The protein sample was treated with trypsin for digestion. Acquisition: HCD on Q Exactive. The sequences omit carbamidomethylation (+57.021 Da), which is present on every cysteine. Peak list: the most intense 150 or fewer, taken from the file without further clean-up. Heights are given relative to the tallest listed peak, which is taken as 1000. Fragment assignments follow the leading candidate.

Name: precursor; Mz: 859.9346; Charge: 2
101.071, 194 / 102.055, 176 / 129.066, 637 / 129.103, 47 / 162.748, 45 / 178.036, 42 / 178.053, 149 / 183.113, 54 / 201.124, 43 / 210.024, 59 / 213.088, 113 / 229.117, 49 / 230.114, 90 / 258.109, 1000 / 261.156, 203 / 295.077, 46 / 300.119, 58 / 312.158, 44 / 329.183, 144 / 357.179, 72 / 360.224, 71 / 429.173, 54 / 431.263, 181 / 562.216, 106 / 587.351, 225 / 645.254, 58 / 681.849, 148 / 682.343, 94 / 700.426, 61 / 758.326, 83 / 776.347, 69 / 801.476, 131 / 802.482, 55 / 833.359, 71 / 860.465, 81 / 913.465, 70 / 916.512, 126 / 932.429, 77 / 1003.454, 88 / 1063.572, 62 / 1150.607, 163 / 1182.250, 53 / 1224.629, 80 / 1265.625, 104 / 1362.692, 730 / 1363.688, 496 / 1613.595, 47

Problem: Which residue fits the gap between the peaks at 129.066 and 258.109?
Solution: A difference of 129.043 is observed; it matches glutamate (E), residue mass 129.043.

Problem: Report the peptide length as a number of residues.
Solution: 17 residues in total.

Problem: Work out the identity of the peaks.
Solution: 261.16 y2 | 360.22 y3 | 431.26 y4 | 587.35 y6 | 801.48 y8 | 916.51 y9 | 1063.57 y10 | 1150.61 y11 | 1265.63 y12 | 1362.69 y13 | 681.85 y13++ | 129.07 b2 | 258.11 b3 | 357.18 b4 | 129.10 y1-H2O | 101.07 a2 | 230.11 a3 | 329.18 a4 | 201.12 internal EV-CO | 213.09 internal PD | 229.12 internal EV | 300.12 internal PDS | 312.16 internal VPD | 562.22 internal PDSFD | 102.06 immonium E | 802.48 y8 M+1 | 1363.69 y13 M+1

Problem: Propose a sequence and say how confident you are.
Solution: GAEVPDSFDTLGVAVNK (confidence 0.99)

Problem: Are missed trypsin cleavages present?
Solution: No site was missed.